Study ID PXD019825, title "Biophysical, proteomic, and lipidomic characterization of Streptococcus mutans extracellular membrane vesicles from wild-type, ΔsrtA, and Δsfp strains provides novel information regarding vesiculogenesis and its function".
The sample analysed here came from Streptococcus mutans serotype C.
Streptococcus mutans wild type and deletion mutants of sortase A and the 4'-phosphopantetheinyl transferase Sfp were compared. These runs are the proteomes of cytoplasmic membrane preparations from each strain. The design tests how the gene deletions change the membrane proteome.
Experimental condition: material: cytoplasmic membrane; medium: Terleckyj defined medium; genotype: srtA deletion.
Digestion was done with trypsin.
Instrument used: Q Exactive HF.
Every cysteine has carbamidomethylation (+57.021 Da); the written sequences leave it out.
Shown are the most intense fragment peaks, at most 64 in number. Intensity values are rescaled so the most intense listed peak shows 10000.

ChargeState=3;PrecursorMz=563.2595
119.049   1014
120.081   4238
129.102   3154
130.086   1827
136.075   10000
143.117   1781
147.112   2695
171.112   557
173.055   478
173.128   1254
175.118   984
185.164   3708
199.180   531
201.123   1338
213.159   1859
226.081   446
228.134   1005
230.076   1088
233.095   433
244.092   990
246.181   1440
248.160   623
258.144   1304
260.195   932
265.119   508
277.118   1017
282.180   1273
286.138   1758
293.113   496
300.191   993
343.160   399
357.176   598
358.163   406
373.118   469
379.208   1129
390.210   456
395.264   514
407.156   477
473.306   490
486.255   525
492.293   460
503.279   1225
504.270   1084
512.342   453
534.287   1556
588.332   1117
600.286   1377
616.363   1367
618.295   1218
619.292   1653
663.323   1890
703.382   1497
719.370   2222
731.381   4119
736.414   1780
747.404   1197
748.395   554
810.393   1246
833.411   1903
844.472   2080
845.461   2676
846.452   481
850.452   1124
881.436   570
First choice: DGLYENYNMDNIVK (confidence 0.99)
Modifications: none; Monoisotopic mass: 1686.7559 Da; Organism: Streptococcus mutans; Neutral mass: 1686.757 Da
Assigned peaks: {"y(1)-H2O": 129.10, "y(1)-NH3": 130.09, "imm. Y": 136.08, "y(1)": 147.11, "b(2)": 173.06, "y(2)": 246.18, "a(3)": 258.14, "b(3)": 286.14, "internal DNI": 343.16, "internal YEN": 407.16, "y(4)": 473.31, "y(5)": 588.33, "y(6)": 719.37, "y(7)": 833.41}
Apparently also in the isolation window: RNPYSLILLDEVEK, 3+, precursor 563.65. Ions: b(5) 618.30, y(5) 619.29, b(6) 731.38, y(7) 845.46